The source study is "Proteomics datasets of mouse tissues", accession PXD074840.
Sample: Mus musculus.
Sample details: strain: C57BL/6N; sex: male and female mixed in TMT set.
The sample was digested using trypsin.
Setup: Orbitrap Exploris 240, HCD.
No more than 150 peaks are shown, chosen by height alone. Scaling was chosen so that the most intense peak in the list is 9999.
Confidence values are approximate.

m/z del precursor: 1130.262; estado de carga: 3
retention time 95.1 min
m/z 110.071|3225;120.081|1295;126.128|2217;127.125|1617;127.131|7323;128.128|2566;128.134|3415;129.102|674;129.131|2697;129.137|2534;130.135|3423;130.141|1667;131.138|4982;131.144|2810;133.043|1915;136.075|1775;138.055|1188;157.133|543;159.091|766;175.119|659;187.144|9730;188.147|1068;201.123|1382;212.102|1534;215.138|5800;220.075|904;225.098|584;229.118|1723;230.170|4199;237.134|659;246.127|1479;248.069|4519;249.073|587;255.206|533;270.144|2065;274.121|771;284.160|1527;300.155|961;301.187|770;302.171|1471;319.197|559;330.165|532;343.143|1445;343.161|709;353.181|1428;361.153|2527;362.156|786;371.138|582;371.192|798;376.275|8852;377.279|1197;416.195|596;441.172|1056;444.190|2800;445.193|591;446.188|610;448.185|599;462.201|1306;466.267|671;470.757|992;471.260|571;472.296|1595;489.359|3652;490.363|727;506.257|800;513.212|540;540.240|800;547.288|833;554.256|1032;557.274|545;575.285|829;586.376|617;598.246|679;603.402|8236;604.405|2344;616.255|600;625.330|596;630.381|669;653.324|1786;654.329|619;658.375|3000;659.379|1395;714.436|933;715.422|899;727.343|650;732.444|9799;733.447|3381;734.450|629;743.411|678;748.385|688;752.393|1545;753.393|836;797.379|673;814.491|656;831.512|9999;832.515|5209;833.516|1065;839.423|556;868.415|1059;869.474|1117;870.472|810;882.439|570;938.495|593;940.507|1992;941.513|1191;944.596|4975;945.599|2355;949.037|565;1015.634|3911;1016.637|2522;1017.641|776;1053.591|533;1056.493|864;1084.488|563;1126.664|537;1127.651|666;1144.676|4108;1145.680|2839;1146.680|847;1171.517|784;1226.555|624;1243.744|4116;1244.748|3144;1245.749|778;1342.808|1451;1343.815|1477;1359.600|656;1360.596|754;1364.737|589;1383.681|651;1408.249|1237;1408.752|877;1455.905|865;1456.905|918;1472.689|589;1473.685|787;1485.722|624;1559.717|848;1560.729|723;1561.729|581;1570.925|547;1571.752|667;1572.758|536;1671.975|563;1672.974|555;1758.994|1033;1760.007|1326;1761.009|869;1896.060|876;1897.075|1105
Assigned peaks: 110.071 is immonium H; 126.128 is reporter ion; 127.125 is reporter ion; 127.131 is reporter ion; 128.128 is reporter ion; 128.134 is reporter ion; 129.131 is reporter ion; 129.137 is reporter ion; 130.135 is reporter ion; 130.141 is reporter ion; 131.138 is reporter ion; 131.144 is reporter ion; 133.043 is immonium C(cam); 187.144 is a2; 188.147 is a2 isotope; 201.123 is int LS; 215.138 is b2; 220.075 is int SC[Carbamidomethyl]-CO; 225.098 is int HS; 229.118 is int DL; 230.170 is intact tag; 237.134 is int VH; 246.127 is int C[Carbamidomethyl]L-CO; 248.069 is int SC[Carbamidomethyl]; 249.073 is int SC[Carbamidomethyl] isotope; 274.121 is int C[Carbamidomethyl]L; 284.160 is b3-H2O; 300.155 is int VEA; 302.171 is b3; 330.165 is int TDL; 343.143 is int LSC[Carbamidomethyl]-H2O; 343.161 is int VEN; 361.153 is int LSC[Carbamidomethyl]; 362.156 is int LSC[Carbamidomethyl] isotope; 376.275 is y1; 377.279 is y1 isotope; 441.172 is int HSTD; 444.190 is b4-H2O; 445.193 is b4-H2O isotope; 448.185 is int SC[Carbamidomethyl]LS; 462.201 is b4; 489.359 is y2; 490.363 is y2 isotope; 547.288 is a5; 557.274 is b5-H2O; 575.285 is b5; 586.376 is y3-NH3; 603.402 is y3; 604.405 is y3 isotope; 714.436 is y4-H2O; 715.422 is y4-NH3; 732.444 is y4; 733.447 is y4 isotope; 734.450 is y4 2nd isotope; 814.491 is y5-NH3; 831.512 is y5; 832.515 is y5 isotope; 833.516 is y5 2nd isotope; 944.596 is y6; 945.599 is y6 isotope; 1015.634 is y7; 1016.637 is y7 isotope; 1017.641 is y7 2nd isotope; 1126.664 is y8-H2O; 1127.651 is y8-NH3; 1144.676 is y8; 1145.680 is y8 isotope; 1146.680 is y8 2nd isotope; 1243.744 is y9; 1244.748 is y9 isotope; 1245.749 is y9 2nd isotope; 1342.808 is y10; 1343.815 is y10 isotope; 1455.905 is y11; 1456.905 is y11 isotope; 1570.925 is y12; 1671.975 is y13; 1672.974 is y13 isotope; 1758.994 is y14; 1760.007 is y14 isotope; 1761.009 is y14 2nd isotope; 1896.060 is y15; 1897.075 is y15 isotope
Sequence: TLSC[Carbamidomethyl]LSTSTDAASVVHSTDLVVEAIVENLK[TMT6plex]
Confidence: 99%
Alternative assignments: none
Modified residues: carbamidomethylation on C4 and a TMT 6/10/11-plex tag on K30
Formula: C142[13C]4H247N36[15N]O52S
Cleavages seen: 19 of 29
Protein match: Hydroxyacyl-coenzyme A dehydrogenase, mitochondrial (Hadh, Q61425)
Position in protein: 96-125
Taxon: Mus musculus
Precursor neutral mass: 3387.764 Da
Order taken from the database: T1-L2, S6-V15